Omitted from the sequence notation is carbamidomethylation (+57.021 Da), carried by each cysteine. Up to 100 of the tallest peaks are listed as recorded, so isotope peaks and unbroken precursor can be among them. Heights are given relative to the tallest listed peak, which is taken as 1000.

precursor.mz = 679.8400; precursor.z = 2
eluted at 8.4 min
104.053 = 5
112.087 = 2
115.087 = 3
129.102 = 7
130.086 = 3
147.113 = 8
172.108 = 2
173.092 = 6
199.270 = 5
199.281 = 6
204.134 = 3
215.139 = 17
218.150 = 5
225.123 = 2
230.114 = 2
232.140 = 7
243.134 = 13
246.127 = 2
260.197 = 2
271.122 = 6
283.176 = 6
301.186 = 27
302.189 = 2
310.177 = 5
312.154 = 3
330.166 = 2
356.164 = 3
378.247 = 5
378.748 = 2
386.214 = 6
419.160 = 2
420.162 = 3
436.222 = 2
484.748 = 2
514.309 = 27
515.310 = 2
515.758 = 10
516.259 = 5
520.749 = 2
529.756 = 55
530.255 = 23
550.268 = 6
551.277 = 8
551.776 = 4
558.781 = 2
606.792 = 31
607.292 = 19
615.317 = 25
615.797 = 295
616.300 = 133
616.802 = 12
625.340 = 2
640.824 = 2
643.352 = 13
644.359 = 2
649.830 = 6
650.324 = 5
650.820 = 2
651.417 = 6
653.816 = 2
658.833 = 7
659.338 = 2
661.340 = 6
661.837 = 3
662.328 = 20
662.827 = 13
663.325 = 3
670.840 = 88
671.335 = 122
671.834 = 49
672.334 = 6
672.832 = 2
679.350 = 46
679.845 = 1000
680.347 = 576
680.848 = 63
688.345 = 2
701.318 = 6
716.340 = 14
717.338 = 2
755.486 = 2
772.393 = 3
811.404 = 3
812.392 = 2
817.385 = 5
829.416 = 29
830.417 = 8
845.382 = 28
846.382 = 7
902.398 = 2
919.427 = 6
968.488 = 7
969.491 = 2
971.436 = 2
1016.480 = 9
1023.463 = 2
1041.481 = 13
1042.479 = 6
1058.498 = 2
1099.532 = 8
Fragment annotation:
Imm-M 104.053
Imm-R-NH3 112.087
y1-H2O 129.102
y1-NH3 130.086
y1 147.113
y2 204.134
a2 215.139
b2-H2O 225.123
b2 243.134
y3-H2O 283.176
y3 301.186
y3 iso1 302.189
b3-H2O 356.164
y9-NH3++ 484.748
y5 514.309
y5 iso1 515.310
b9-H2O++ 520.749
b9++ 529.756
b9++ iso1 530.255
y10-NH3++ 550.268
y10++ 558.781
b11++ 606.792
b11++ iso1 607.292
y6-H2O 625.340
y6 643.352
y6 iso1 644.359
precursor-H2O++ 670.840
precursor-NH3++ 671.335
precursor-NH3++ iso1 671.834
precursor-NH3++ iso2 672.334
precursor-NH3++ iso3 672.832
precursor++ 679.845
precursor++ iso1 680.347
precursor++ iso2 680.848
a6 688.345
b6 716.340
b6 iso1 717.338
y7 772.393
y8-H2O 811.404
y8-NH3 812.392
a7 817.385
y8 829.416
y8 iso1 830.417
b7 845.382
b7 iso1 846.382
b8 902.398
y9-NH3 968.488
y9-NH3 iso1 969.491
b9-NH3 1041.481
b9-NH3 iso1 1042.479
b9 1058.498
y10-NH3 1099.532
Match: ELMRGEEGRPGK
Confidence in the match: good, 90%
Chemical formula: C55H95N19O19S | Precursor error: -8.7 ppm | Matched intensity: 77% | Bonds covered: 9 of 11 | From protein: Chromodomain-helicase-DNA-binding protein 4 (CHD4, Q14839) | Protein positions: 676-687 | Protein's organism: Homo sapiens | Observed mass: 1357.665 Da

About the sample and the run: The material is from Homo sapiens. Sample conditions: strain: HEK293; material: cells; extract: total proteome; method: SILAC labelling; fraction: 10. The digest was prepared with trypsin. The method of fragmentation was HCD.